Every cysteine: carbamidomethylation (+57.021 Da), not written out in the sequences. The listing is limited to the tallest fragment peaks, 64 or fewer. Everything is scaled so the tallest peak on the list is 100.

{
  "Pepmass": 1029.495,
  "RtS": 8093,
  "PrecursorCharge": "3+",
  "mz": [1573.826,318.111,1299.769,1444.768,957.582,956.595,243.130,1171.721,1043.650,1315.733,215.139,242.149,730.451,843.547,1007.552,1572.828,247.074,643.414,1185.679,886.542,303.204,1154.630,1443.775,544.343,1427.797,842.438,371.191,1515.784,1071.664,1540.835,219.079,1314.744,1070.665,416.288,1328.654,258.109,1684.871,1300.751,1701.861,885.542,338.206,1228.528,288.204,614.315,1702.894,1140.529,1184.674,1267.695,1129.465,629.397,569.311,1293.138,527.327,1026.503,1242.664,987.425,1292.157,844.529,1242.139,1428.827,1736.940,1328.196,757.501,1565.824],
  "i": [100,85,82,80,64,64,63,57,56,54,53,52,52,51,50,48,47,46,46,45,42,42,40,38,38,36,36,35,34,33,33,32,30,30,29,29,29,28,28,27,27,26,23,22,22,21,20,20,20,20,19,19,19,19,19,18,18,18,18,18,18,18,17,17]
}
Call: MVTFYDNEEVGSESAQGAQSLLTELVLR
How sure: 0.90
Other contenders: none
Calculated mass: 3085.4914 Da
Matched intensity: 21%
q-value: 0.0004
Source protein: Aspartyl aminopeptidase (Dnpep, A0A9J7F7L7)
Position in protein: 294-321
Species: Cricetulus griseus
Measured neutral mass: 3085.463 Da
Peak annotations:
1299.77: y12
956.60: y8
1171.72: y10
1043.65: y9
730.45: y6
843.55: y7
1427.80: y13
1228.53: b10
288.20: y2
1129.47: b9
629.40: y5

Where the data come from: This one is from Cricetulus griseus. The sample: strain: CHO-K1 (monoclonal antibody producing); material: cells; medium: SFM-II; treatment: 37 °C (no shift). The enzyme used for digestion was trypsin. Mass spectrometer Orbitrap Eclipse, fragmentation HCD.